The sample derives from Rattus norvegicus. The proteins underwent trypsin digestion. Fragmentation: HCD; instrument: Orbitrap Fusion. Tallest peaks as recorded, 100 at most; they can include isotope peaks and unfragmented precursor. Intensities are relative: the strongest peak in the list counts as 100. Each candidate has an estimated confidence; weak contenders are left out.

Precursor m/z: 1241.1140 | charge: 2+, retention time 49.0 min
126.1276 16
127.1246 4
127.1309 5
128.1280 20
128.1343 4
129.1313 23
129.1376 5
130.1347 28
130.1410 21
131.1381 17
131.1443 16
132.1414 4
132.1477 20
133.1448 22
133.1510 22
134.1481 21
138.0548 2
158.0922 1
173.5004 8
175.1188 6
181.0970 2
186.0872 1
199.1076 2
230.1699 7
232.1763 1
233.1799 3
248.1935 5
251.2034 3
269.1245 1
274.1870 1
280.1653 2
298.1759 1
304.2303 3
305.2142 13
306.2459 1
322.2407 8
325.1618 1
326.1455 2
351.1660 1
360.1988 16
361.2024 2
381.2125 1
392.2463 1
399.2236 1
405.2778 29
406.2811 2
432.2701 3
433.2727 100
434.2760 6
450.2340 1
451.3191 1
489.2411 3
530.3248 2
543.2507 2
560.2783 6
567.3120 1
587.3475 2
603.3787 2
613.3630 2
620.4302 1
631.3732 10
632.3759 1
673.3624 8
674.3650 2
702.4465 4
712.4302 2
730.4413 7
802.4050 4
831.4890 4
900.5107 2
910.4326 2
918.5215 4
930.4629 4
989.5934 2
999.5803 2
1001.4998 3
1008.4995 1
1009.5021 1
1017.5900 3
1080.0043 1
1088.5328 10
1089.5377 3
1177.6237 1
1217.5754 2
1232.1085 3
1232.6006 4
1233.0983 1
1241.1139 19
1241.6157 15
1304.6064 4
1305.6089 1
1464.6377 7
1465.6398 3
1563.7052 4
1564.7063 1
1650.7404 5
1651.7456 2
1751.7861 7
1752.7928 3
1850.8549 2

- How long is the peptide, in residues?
  Residues: 20.

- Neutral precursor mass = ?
  Taking the proton mass 1.00728 off the m/z and then multiplying by 2 gives 2480.213 Da.

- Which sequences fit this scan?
  (tmtpro)-QPTVTSVC(cam)SESAQELAEGQR
Match confidence: high
Other contenders: none

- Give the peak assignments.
  126.1276 (tag reporter); 127.1246 (tag reporter); 127.1309 (tag reporter); 128.1280 (tag reporter); 128.1343 (tag reporter); 129.1313 (tag reporter); 129.1376 (tag reporter); 130.1347 (tag reporter); 130.1410 (tag reporter); 131.1381 (tag reporter); 131.1443 (tag reporter); 132.1414 (tag reporter); 132.1477 (tag reporter); 133.1448 (tag reporter); 133.1510 (tag reporter); 134.1481 (tag reporter); 158.0922 (y1-NH3+); 175.1188 (y1+); 181.0970 (int(PT-H2O)); 186.0872 (int(GQ)); 199.1076 (int(PT)); 280.1653 (int(PTV-H2O)); 298.1759 (int(PTV)); 305.2142 (tag ion); 360.1988 (y3+); 361.2024 (y3+ iso1); 399.2236 (int(PTVT)); 405.2778 (a1+); 406.2811 (a1+ iso1); 433.2727 (b1+); 434.2760 (b1+ iso1); 489.2411 (y4+); 530.3248 (b2+); 543.2507 (y5-NH3+); 560.2783 (y5+); 603.3787 (a3+); 613.3630 (b3-H2O+); 631.3732 (b3+); 632.3759 (b3+ iso1); 673.3624 (y6+); 674.3650 (y6+ iso1); 702.4465 (a4+); 712.4302 (b4-H2O+); 730.4413 (b4+); 802.4050 (y7+); 831.4890 (b5+); 900.5107 (b6-H2O+); 918.5215 (b6+); 930.4629 (y8+); 989.5934 (a7+); 999.5803 (b7-H2O+); 1001.4998 (y9+); 1017.5900 (b7+); 1088.5328 (y10+); 1089.5377 (y10+ iso1); 1177.6237 (b8+); 1217.5754 (y11+); 1232.1085 (parent-H2O++); 1232.6006 (parent-H2O++ iso1); 1233.0983 (parent-H2O++ iso2); 1241.1139 (parent++); 1241.6157 (parent++ iso1); 1304.6064 (y12+); 1305.6089 (y12+ iso1); 1464.6377 (y13+); 1465.6398 (y13+ iso1); 1563.7052 (y14+); 1564.7063 (y14+ iso1); 1650.7404 (y15+); 1651.7456 (y15+ iso1); 1751.7861 (y16+); 1752.7928 (y16+ iso1); 1850.8549 (y17+)

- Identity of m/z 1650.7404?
  m/z 1650.7404, ion y15+, the last 15 residues (SVCSESAQELAEGQR), charge 1+.

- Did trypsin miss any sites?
  No missed cleavages.

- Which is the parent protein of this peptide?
  PDZ and LIM domain protein 5 (Pdlim5, Q62920), residues 206 to 225.

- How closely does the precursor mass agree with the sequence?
  The m/z should be 1241.1142 in theory, so the error is -0.1 ppm.